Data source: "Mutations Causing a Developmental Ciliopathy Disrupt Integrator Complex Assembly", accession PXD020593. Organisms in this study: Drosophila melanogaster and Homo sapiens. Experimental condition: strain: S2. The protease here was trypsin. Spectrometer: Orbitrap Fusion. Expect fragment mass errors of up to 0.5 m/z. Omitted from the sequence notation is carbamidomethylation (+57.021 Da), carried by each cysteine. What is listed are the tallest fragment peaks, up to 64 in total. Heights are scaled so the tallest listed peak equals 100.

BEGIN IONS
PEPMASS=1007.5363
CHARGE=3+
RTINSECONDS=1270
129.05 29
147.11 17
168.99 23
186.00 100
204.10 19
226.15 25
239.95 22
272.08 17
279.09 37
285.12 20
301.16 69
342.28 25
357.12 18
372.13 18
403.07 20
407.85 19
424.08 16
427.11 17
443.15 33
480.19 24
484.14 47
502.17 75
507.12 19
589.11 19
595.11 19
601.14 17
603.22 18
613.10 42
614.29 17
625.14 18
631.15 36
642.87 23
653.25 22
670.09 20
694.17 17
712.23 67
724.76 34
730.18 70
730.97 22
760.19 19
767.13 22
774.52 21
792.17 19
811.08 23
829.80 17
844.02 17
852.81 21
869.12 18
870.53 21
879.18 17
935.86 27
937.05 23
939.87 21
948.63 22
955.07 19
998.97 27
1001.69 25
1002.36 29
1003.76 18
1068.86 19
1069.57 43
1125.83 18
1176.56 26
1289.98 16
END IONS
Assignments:
* 186.00 = b2
* 301.16 = y3
* 443.15 = y5 or b5
* 129.05 = y1-H2O
* 1176.56 = y25++
* 1001.69 = precursor-H2O+++
* 642.87 = y15++
* 168.99 = b2-NH3
* 653.25 = b7-NH3
* 948.63 = y21++
* 870.53 = y20++
* 285.12 = b3
* 1068.86 = y23++
* 204.10 = y2
* 1125.83 = y24++
* 372.13 = y4
* 869.12 = b17++
* 147.11 = y1
* 614.29 = y7
* 1289.98 = y27++ or b27++
Candidates:
1) GQVGTVQTIQLRPSLSAGSGQGAVNNGAAPGK - very high
Molecular formula: C126H214N42O44
Precursor error: +2.4 ppm
Explained intensity: 32%
Source protein: Ada2a-containing complex component 3, isoform D (Atac3, M9NFF9)
Position in protein: 474-505
Taxon: Drosophila melanogaster